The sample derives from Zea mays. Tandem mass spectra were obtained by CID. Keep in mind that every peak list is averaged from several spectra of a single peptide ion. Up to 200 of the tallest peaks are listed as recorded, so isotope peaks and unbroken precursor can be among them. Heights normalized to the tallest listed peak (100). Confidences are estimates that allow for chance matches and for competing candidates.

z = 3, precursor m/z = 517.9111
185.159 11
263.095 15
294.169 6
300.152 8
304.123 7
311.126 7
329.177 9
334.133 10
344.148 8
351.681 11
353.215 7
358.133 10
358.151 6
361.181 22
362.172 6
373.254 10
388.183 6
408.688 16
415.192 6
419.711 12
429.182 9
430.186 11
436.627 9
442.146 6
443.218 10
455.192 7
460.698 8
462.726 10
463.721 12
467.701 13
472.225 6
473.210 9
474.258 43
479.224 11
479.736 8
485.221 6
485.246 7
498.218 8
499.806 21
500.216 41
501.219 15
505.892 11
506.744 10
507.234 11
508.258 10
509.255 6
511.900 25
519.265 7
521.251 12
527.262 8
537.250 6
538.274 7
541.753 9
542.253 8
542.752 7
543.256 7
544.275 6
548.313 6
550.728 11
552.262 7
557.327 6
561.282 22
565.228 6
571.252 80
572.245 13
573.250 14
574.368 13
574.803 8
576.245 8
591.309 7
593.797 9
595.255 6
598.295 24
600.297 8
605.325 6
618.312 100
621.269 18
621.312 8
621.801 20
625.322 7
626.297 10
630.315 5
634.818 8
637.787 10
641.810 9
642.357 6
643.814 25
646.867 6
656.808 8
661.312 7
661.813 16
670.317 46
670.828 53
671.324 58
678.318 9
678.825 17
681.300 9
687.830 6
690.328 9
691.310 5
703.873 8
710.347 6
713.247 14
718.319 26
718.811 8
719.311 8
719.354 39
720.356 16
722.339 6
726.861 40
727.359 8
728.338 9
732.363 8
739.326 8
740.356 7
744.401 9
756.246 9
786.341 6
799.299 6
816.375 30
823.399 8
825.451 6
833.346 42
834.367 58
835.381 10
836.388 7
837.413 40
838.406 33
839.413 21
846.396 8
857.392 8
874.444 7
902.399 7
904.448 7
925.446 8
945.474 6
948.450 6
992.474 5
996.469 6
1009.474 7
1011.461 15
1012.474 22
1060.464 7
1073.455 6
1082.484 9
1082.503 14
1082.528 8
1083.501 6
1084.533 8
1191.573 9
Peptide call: GHYAAAFDTGSIEGR (99%)
Mods: none; Matched intensity: 43%; Bond coverage: 10 of 14; Stretches of unproven order: G1-Y3, E13-R15
Fragment matches: 263.095 [FD internal], 300.152 [IEG internal], 334.133 [AFD internal], 344.148 [y3-NH3+], 358.151 [b3+], 361.181 [y3+], 408.688 [y8-H2O++], 429.182 [b4+], 467.701 [b9++], 472.225 [a5+], 474.258 [y4+], 500.216 [b5+], 501.219 [b5+ M+1], 511.900 [prec-H2O+++], 543.256 [a6+], 544.275 [y5-NH3+], 561.282 [y5+], 571.252 [b6+], 600.297 [y6-H2O+], 618.312 [y6+], 670.317 [y13-H2O++], 670.828 [y13-H2O++ M+1], 671.324 [y13-H2O++ M+2], 690.328 [a7+], 718.319 [b7+], 719.311 [b7+ M+1], 719.354 [y7+], 720.356 [y7+ M+1], 739.326 [y14-NH3++], 816.375 [y8-H2O+], 833.346 [b8+], 834.367 [y8+], 835.381 [y8+ M+1], 836.388 [y8+ M+2]